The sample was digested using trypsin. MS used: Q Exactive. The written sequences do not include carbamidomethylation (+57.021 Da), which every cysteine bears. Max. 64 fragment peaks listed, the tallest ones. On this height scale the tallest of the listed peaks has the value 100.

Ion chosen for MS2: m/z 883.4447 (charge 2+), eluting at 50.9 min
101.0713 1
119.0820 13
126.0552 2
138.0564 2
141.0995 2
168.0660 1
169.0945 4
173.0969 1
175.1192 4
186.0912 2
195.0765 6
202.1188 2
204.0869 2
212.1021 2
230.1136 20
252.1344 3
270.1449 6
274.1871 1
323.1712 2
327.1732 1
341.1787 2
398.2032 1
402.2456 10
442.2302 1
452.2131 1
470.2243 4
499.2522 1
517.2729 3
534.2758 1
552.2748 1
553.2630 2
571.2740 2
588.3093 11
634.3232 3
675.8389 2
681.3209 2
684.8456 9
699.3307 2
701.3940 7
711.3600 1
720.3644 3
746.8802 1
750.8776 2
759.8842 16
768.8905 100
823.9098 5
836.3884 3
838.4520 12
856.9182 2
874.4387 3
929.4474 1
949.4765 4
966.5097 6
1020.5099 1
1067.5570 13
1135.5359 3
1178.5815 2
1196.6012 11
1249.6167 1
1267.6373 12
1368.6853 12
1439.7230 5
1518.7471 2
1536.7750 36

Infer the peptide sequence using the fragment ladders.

The precursor has m/z 883.4447 and charge 2+, which gives a neutral mass of 1764.875 Da.

y ions: C-terminus first, starting mass water plus a proton (19.018):
y1 175.1192: +156.1014 = R
y2 274.1871: +99.0679 = V
y3 402.2456: +128.0585 = Q
y4 517.2729: +115.0273 = D
y5 588.3093: +71.0364 = A
y6 701.3940: +113.0847 = L/I
y7 838.4520: +137.0580 = H
y8 966.5097: +128.0577 = Q
y9 1067.5570: +101.0473 = T
y10 1196.6012: +129.0442 = E
y11 1267.6373: +71.0361 = A
y12 1368.6853: +101.0480 = T
y13 1439.7230: +71.0377 = A
y14 1536.7750: +97.0520 = P
From the final y ion to the full peptide (MH+): 229.11 = a gap that may be Q + T (this step gives no order)

b ladder as read from the N-terminus, with a proton (1.007) as the base:
b2 230.1136: +229.1063 = a gap that may be Q + T (this step gives no order)
b4 398.2032: +168.0896 = a gap that may be A + P (this step gives no order)
b5 499.2522: +101.0490 = T
b7 699.3307: +200.0785 = a gap that may be A + E (this step gives no order)
b? 1178.5815: +479.2508 = unidentified residues
b? 1249.6167: +71.0352 = A

Putting the steps together: {229.1063}PATAETQHLADQVR. This is not a full sequence. Mass does not tell L from I, so L stands for either.

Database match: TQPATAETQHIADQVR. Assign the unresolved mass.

229.1063 = TQ (calculated 229.106)
Total: 1764.875 Da calculated, 1764.875 Da from the precursor.

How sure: confident, 99%
Explained peaks:
175.1192,y1
274.1871,y2
402.2456,y3
517.2729,y4
588.3093,y5
701.3940,y6
838.4520,y7
966.5097,y8
1067.5570,y9
1196.6012,y10
1267.6373,y11
634.3232,y11++
1368.6853,y12
684.8456,y12++
1439.7230,y13
720.3644,y13++
1536.7750,y14
768.8905,y14++
230.1136,b2
398.2032,b4
499.2522,b5
699.3307,b7
1178.5815,b11
1249.6167,b12
949.4765,y8-NH3
675.8389,y12-H2O++
711.3600,y13-H2O++
759.8842,y14-H2O++
823.9098,y15-H2O++
212.1021,b2-H2O
552.2748,b6-H2O
553.2630,b6-NH3
681.3209,b7-H2O
202.1188,a2
874.4387,precursor-H2O++
252.1344,int. PAT-H2O
270.1449,int. PAT
341.1787,int. PATA
470.2243,int. PATAE
571.2740,int. PATAET
101.0713,Q immonium